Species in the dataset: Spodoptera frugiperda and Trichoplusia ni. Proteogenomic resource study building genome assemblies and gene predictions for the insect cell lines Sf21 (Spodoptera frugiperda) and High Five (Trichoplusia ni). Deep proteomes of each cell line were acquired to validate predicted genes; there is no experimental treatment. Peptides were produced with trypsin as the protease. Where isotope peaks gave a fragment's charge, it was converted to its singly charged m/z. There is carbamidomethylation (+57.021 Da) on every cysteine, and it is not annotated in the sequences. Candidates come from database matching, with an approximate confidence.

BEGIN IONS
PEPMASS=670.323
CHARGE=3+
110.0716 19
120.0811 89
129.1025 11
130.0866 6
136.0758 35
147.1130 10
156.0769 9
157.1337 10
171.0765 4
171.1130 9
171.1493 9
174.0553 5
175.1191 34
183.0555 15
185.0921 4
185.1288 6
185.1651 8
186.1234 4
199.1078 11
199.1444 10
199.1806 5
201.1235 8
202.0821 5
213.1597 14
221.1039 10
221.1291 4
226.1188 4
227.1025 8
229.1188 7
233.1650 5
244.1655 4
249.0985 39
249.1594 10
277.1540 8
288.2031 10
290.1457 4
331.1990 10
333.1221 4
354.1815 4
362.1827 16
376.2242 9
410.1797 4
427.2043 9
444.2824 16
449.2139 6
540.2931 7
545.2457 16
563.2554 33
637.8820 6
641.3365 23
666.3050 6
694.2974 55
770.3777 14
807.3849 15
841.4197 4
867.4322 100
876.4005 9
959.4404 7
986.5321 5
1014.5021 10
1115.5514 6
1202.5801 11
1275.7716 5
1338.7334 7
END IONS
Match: (-17.03)-QHISNMLSTFPETLHDR
Estimated confidence: near certain
Monoisotopic mass: 2007.9473 Da
Share of listed intensity explained: 66%
Backbone bonds with an ion: 15 of 16
Protein: Nuclear RNA export factor 2 (LOC118278151, A0A2H1X0L0)
Species: Spodoptera frugiperda
Precursor neutral mass: 2007.947 Da
Order not fixed by the main ion series: Q1-H2
Matched peaks: 175.1191 y1 | 290.1457 y2 | 427.2043 y3 | 540.2931 y4 | 641.3365 y5 | 770.3777 y6 | 867.4322 y7 | 1014.5021 y8 | 1115.5514 y9 | 1202.5801 y10 | 249.0985 b2 | 362.1827 b3 | 449.2139 b4 | 563.2554 b5 | 694.2974 b6 | 807.3849 b7 | 410.1797 y3-NH3 | 545.2457 b5-H2O | 876.4005 b8-H2O | 221.1039 a2 | 666.3050 a6 | 199.1078 internal-PE-CO | 201.1235 internal-IS | 202.0821 internal-SN | 227.1025 internal-PE | 333.1221 internal-SNM | 110.0716 immonium H | 120.0811 immonium F